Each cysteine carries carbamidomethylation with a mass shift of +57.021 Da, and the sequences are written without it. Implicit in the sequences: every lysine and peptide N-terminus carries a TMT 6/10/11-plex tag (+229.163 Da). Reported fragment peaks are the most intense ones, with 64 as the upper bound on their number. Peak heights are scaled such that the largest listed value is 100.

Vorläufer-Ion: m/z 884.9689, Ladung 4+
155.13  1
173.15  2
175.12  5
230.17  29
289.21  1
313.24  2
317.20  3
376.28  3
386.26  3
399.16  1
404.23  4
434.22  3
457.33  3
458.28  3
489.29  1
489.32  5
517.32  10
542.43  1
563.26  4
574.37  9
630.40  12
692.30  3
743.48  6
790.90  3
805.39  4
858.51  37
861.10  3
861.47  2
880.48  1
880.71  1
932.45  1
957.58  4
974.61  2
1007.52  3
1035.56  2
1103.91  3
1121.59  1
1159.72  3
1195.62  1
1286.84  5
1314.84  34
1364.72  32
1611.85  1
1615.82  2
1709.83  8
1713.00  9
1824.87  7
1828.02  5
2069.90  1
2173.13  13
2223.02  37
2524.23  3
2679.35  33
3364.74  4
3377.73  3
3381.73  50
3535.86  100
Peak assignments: 175.12 y1, 230.17 whole tag, 289.21 a1, 317.20 b1, 399.16 int. PWD, 404.23 b2, 434.22 y3, 457.33 int. VK, 489.32 a3, 517.32 b3, 563.26 y4, 630.40 b4, 692.30 y5, 743.48 b5, 790.90 y11++, 805.39 y6, 858.51 b6, 880.71 precursor-NH3++++, 957.58 b7, 1007.52 y21+++, 1121.59 b23+++, 1286.84 a8, 1314.84 b8, 1364.72 y9, 1709.83 y12, 1713.00 b11, 1824.87 y13, 1828.02 b12, 2173.13 b15, 2223.02 y16, 2679.35 y18
Sequence: SSILLDVKPWDDETDMAKLEECVR, 99%
Mods: only the fixed ones | Molecular formula: C146[13C]12H257N34[15N]3O49S2 | Theoretical neutral mass: 3535.8511 Da | Precursor error: -1.3 ppm | Intensity explained: 61% | Bonds covered: 17 of 23 | Protein: Elongation factor 1-beta (EEF1B2, P24534) | Observed mass: 3535.846 Da | Order not shown by the fragments: P9-D11, T14-D15, M16-K18, C22-V23

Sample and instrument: This sample is of Homo sapiens origin. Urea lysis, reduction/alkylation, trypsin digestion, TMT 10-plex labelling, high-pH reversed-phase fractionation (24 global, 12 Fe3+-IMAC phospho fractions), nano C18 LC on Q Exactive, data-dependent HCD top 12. Experimental condition: strain: hiPSC-derived retinal pigment epithelium (from IMR-90 fibroblast iPSCs); material: cells. Enzymatic digestion was performed using trypsin. The experiment used Q Exactive as its mass spectrometer. Where isotope peaks gave a fragment's charge, it was converted to its singly charged m/z.